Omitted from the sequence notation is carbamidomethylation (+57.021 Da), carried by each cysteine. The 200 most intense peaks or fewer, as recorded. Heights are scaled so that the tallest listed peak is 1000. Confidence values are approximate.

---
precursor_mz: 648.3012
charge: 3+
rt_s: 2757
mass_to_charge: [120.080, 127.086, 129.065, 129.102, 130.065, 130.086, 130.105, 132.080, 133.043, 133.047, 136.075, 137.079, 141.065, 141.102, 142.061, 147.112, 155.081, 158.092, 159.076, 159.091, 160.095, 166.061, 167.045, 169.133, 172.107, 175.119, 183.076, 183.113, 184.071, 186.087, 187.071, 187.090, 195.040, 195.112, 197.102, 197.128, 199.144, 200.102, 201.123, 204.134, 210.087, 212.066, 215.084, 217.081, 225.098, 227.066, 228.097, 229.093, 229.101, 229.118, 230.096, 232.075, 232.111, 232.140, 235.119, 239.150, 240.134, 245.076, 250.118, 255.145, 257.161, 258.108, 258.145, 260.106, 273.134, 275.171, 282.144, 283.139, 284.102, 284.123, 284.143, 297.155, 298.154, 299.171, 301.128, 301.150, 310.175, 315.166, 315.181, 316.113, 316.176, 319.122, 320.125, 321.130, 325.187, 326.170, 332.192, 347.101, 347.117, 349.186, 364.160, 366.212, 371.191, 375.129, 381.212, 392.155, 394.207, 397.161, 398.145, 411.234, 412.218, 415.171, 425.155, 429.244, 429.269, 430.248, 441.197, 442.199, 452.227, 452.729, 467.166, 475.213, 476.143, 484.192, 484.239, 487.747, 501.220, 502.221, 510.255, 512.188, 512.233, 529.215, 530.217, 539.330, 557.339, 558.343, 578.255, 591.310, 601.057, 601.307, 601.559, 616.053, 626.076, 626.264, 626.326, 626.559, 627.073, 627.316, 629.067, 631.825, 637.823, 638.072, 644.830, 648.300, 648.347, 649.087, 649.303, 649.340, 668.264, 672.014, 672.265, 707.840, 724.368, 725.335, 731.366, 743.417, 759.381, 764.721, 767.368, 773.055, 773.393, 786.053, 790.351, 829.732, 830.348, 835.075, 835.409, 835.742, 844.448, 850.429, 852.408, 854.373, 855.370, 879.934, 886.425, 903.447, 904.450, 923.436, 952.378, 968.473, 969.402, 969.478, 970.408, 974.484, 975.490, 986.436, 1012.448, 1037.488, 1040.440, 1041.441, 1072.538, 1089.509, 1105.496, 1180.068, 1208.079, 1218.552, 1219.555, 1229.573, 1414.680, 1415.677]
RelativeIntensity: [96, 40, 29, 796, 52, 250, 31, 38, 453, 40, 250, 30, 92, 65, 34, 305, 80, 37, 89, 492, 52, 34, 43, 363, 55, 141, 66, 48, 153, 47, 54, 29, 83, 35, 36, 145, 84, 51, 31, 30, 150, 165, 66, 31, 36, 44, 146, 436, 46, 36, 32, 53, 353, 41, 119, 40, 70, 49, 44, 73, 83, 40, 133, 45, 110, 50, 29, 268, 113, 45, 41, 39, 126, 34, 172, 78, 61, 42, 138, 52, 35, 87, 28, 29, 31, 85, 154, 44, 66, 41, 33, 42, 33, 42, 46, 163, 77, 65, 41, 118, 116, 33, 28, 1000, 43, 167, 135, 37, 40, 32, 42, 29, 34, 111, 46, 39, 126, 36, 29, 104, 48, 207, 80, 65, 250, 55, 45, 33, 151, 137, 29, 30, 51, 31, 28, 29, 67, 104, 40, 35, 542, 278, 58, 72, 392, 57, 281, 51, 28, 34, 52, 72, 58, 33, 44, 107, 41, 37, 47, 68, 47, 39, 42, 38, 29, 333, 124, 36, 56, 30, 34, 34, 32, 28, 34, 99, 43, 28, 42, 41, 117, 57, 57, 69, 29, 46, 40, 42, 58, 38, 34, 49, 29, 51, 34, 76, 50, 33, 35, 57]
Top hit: NNYHPVEDACWKPGQK (99%)
Modifications: only the fixed ones
Theoretical neutral mass: 1941.8792 Da
Precursor error: +1.3 ppm
Share of listed intensity explained: 47%
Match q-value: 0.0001
Protein match: DNA ligase 1 (LIG1, P18858)
Measured neutral mass: 1941.882 Da
Residues whose order the peaks leave open: none
Peak identities:
- 129.102: y1-H2O
- 130.086: y1-NH3
- 130.105: y1-H2O isotope
- 133.043: imm C(cam)
- 136.075: imm Y
- 137.079: imm Y isotope
- 147.112: y1
- 159.091: imm W
- 160.095: imm W isotope
- 212.066: b2-NH3
- 229.093: b2
- 230.096: b2 isotope
- 257.161: y2-H2O
- 258.145: y2-NH3
- 275.171: y2
- 283.139: internal PGQ
- 284.143: internal PGQ isotope
- 315.166: y3-NH3
- 316.113: internal EDA
- 326.170: internal PVE
- 332.192: y3
- 347.101: internal DAC
- 364.160: a3
- 375.129: b3-NH3
- 392.155: b3
- 411.234: y4-H2O
- 412.218: y4-NH3
- 415.171: internal NYH
- 429.244: y4
- 430.248: y4 isotope
- 441.197: internal PVED
- 442.199: internal PVED isotope
- 452.227: y7(2+)
- 452.729: y7(2+) isotope
- 475.213: internal CWK
- 476.143: internal EDAC
- 487.747: y8(2+)
- 501.220: a4
- 502.221: a4 isotope
- 512.188: b4-NH3
- 512.233: internal PVEDA
- 529.215: b4
- 530.217: b4 isotope
- 557.339: y5
- 558.343: y5 isotope
- 626.264: b5
- 648.300: prec(3+)
- 672.265: internal PVEDAC
- 707.840: y12(2+)
- 725.335: b6
- 743.417: y6
- 767.368: y13-H2O(2+)
- 854.373: b7
- 855.370: b7 isotope
- 886.425: y7-NH3
- 903.447: y7
- 904.450: y7 isotope
- 952.378: b8-NH3
- 969.402: b8
- 970.408: b8 isotope
- 974.484: y8
- 975.490: y8 isotope
- 1012.448: a9
- 1040.440: b9
- 1041.441: b9 isotope
- 1089.509: y9
- 1218.552: y10
- 1219.555: y10 isotope
- 1414.680: y12
- 1415.677: y12 isotope

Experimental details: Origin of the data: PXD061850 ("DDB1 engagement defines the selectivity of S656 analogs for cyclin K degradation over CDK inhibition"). The analysed material came from Homo sapiens. Recorded for this sample: strain: OCI-AML5; material: cells. Proteolysis: trypsin. Instrument: Q Exactive HF; fragmentation: HCD.